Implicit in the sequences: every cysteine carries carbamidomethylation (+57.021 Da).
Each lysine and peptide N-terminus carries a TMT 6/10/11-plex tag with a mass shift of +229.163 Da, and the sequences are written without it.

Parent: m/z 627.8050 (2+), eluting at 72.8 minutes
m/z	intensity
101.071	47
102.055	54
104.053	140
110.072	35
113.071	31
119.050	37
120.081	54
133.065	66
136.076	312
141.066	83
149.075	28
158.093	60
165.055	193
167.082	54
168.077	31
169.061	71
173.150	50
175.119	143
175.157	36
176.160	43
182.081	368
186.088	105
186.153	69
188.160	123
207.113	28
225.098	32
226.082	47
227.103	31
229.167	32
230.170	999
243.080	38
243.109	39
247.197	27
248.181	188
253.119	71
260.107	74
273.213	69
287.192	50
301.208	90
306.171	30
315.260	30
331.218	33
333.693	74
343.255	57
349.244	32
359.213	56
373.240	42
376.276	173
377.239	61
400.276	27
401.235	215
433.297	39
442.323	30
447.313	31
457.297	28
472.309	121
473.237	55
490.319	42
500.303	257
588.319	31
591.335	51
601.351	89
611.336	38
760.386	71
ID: GNVEMQGGAY (99%)
Elemental formula: C50[13C]4H84N13[15N]O18S; Monoisotopic mass: 1253.5913 Da; Precursor mass error: +3.3 ppm; Explained intensity: 51%; Bond coverage: 6 of 9; From protein: fructose-bisphosphate aldolase (EHUX00137_LOCUS43421, A0A6T0BKL7); Neutral mass: 1253.595 Da
Ions assigned: 101.071 is imm(Q), 102.055 is imm(E), 104.053 is imm(M), 136.076 is imm(Y), 182.081 is y1, 186.088 is int. GGA, 230.170 is tag ion, 243.109 is int. QGG, 253.119 is y2, 287.192 is b1, 373.240 is a2, 401.235 is b2, 472.309 is a3, 500.303 is b3, 611.336 is b4-H2O, 760.386 is b5

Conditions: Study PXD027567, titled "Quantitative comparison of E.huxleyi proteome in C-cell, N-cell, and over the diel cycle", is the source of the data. The specimen is from Emiliania huxleyi. Enzyme used for proteolysis: trypsin. Mass spectrometer Q Exactive HF, fragmentation HCD.